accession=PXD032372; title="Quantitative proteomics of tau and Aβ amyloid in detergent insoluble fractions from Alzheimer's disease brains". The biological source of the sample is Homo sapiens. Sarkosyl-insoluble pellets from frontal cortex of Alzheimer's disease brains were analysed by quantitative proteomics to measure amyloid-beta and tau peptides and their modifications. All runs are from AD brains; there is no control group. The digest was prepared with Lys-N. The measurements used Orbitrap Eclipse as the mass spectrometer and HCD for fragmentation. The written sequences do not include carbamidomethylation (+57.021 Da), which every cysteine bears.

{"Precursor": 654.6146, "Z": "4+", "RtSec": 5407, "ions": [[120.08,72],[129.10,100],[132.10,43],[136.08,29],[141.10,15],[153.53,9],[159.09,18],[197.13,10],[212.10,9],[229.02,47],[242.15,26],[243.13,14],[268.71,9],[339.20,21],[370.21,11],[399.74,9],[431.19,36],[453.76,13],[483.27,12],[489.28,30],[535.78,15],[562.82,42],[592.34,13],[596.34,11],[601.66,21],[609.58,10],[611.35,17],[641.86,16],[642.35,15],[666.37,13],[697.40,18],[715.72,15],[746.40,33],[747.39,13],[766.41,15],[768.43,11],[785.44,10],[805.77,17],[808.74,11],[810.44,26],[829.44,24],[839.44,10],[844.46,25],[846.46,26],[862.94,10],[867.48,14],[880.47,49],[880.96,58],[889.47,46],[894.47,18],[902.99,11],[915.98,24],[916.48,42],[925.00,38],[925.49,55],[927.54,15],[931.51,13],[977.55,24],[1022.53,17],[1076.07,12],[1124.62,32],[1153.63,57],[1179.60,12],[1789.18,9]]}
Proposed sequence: KHQTLQGLAFPLQPEAQRALQQL
Est. probability: 0.90
Elemental formula: C117H191N35O33
Calculated monoisotopic mass: 2614.4344 Da
Precursor mass error: -1.9 ppm
Bond coverage: 8 of 22
Source protein: Twinfilin-2 (TWF2, Q6IBS0)
Residues: 171-193
Taxon: Homo sapiens
Neutral mass: 2614.429 Da
Stretches of unproven order: K1-L8, L12-Q13, P14-E15, Q17-Q22
Peak identities: 120.08 (Imm-F), 132.10 (y1), 242.15 (y2-H2O), 243.13 (y2-NH3), 339.20 (PLQ internal), 453.76 (b8^2), 489.28 (b9^2), 562.82 (b10^2), 611.35 (b11^2), 846.46 (y15-H2O^2), 880.47 (b16^2), 927.54 (y8), 931.51 (y17-H2O^2), 977.55 (b9), 1124.62 (b10), 1153.63 (y10)